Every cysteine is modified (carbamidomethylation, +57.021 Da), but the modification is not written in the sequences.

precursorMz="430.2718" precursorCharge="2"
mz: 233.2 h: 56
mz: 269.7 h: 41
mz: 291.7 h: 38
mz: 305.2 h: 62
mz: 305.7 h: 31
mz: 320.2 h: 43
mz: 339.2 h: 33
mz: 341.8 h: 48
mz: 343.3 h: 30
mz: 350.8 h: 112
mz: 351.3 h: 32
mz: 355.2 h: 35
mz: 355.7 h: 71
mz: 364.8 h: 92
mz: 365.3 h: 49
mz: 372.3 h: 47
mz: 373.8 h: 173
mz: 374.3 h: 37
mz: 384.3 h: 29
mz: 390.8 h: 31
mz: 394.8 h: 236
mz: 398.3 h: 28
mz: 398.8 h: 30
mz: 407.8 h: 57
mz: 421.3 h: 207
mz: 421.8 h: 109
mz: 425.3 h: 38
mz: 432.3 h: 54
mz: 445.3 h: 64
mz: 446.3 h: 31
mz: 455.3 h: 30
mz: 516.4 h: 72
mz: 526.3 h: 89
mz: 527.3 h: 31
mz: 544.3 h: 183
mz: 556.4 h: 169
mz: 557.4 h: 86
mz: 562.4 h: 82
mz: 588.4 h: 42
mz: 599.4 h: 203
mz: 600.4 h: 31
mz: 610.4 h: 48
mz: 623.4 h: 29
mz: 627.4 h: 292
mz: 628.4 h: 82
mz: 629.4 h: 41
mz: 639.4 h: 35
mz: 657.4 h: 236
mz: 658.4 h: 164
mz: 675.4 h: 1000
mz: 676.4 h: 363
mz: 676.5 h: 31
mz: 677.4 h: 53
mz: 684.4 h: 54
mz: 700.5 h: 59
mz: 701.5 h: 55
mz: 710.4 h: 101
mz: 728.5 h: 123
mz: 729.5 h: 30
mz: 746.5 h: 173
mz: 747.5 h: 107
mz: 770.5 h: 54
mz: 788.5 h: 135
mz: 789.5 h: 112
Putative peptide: ALSRKATL
Certainty: 99%
Could also be: -
Modified residues: none; Calculated mass: 858.5287 Da; Mass error: +0.4 ppm; Matched intensity: 57%; Bond coverage: 7 of 7; Protein's organism: Homo sapiens; Neutral mass: 858.529 Da; Order not shown by the fragments: none
Fragment matches:
mz: 233.2 h: 56 assignment: y2
mz: 269.7 h: 41 assignment: ?
mz: 291.7 h: 38 assignment: ?
mz: 305.2 h: 62 assignment: ?
mz: 305.7 h: 31 assignment: ?
mz: 320.2 h: 43 assignment: ?
mz: 339.2 h: 33 assignment: ?
mz: 341.8 h: 48 assignment: ?
mz: 343.3 h: 30 assignment: ?
mz: 350.8 h: 112 assignment: ?
mz: 351.3 h: 32 assignment: ?
mz: 355.2 h: 35 assignment: ?
mz: 355.7 h: 71 assignment: ?
mz: 364.8 h: 92 assignment: b7 2+
mz: 365.3 h: 49 assignment: ?
mz: 372.3 h: 47 assignment: ?
mz: 373.8 h: 173 assignment: ?
mz: 374.3 h: 37 assignment: ?
mz: 384.3 h: 29 assignment: ?
mz: 390.8 h: 31 assignment: ?
mz: 394.8 h: 236 assignment: y7 2+
mz: 398.3 h: 28 assignment: ?
mz: 398.8 h: 30 assignment: ?
mz: 407.8 h: 57 assignment: ?
mz: 421.3 h: 207 assignment: precursor-H2O 2+
mz: 421.8 h: 109 assignment: ?
mz: 425.3 h: 38 assignment: ?
mz: 432.3 h: 54 assignment: y4
mz: 445.3 h: 64 assignment: ?
mz: 446.3 h: 31 assignment: ?
mz: 455.3 h: 30 assignment: ?
mz: 516.4 h: 72 assignment: ?
mz: 526.3 h: 89 assignment: ?
mz: 527.3 h: 31 assignment: ?
mz: 544.3 h: 183 assignment: ?
mz: 556.4 h: 169 assignment: b5
mz: 557.4 h: 86 assignment: ?
mz: 562.4 h: 82 assignment: ?
mz: 588.4 h: 42 assignment: y5
mz: 599.4 h: 203 assignment: a6
mz: 600.4 h: 31 assignment: ?
mz: 610.4 h: 48 assignment: b6-NH3
mz: 623.4 h: 29 assignment: ?
mz: 627.4 h: 292 assignment: b6
mz: 628.4 h: 82 assignment: b6 13C
mz: 629.4 h: 41 assignment: ?
mz: 639.4 h: 35 assignment: ?
mz: 657.4 h: 236 assignment: y6-H2O
mz: 658.4 h: 164 assignment: ?
mz: 675.4 h: 1000 assignment: y6
mz: 676.4 h: 363 assignment: y6 13C
mz: 676.5 h: 31 assignment: ?
mz: 677.4 h: 53 assignment: ?
mz: 684.4 h: 54 assignment: ?
mz: 700.5 h: 59 assignment: a7
mz: 701.5 h: 55 assignment: ?
mz: 710.4 h: 101 assignment: b7-H2O
mz: 728.5 h: 123 assignment: b7
mz: 729.5 h: 30 assignment: b7 13C
mz: 746.5 h: 173 assignment: ?
mz: 747.5 h: 107 assignment: ?
mz: 770.5 h: 54 assignment: y7-H2O
mz: 788.5 h: 135 assignment: y7
mz: 789.5 h: 112 assignment: ?

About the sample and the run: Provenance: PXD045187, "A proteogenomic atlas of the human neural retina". organism=Homo sapiens. Digested with chymotrypsin. Measured on timsTOF Pro 2. Fragment tolerance: 0.5 m/z.